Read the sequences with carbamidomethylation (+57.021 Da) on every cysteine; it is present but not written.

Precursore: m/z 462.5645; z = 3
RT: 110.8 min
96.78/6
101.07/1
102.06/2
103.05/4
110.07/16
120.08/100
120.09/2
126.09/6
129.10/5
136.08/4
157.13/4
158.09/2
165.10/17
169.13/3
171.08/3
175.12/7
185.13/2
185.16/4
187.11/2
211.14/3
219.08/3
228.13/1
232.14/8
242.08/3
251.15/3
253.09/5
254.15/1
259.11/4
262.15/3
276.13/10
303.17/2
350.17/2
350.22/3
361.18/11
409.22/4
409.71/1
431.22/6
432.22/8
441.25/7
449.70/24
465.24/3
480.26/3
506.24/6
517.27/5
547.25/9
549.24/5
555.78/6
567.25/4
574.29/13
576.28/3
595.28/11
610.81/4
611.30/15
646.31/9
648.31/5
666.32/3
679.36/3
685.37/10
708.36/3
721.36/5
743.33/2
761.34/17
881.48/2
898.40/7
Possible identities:
  FQVLHDVDAEGR | 0.99
Formula: C60H92N18O20 | Theoretical neutral mass: 1384.6735 Da | Backbone bonds with an ion: 10 of 11 | Observed mass: 1384.672 Da
Annotated peaks: {"101.07": "immonium Q", "102.06": "immonium E", "110.07": "immonium H", "120.08": "immonium F", "158.09": "y1-NH3", "175.12": "y1", "228.13": "internal-QV", "232.14": "y2", "251.15": "internal-LH", "253.09": "internal-HD", "259.11": "b2-NH3", "276.13": "b2", "350.22": "internal-VLH", "361.18": "y3", "432.22": "y4", "449.70": "y8++", "465.24": "internal-VLHD", "506.24": "y9++", "547.25": "y5", "555.78": "y10++", "610.81": "y11-H2O++", "611.30": "y11-NH3++", "646.31": "y6", "743.33": "y7-H2O", "761.34": "y7", "898.40": "y8"}

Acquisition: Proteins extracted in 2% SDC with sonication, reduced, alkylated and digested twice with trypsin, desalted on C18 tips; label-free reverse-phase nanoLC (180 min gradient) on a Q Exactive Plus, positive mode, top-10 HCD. Sample conditions: organism: Synechococcus; treatment: cyanophage infection. Enzymatic digestion was performed using trypsin. Peptides were fragmented with HCD.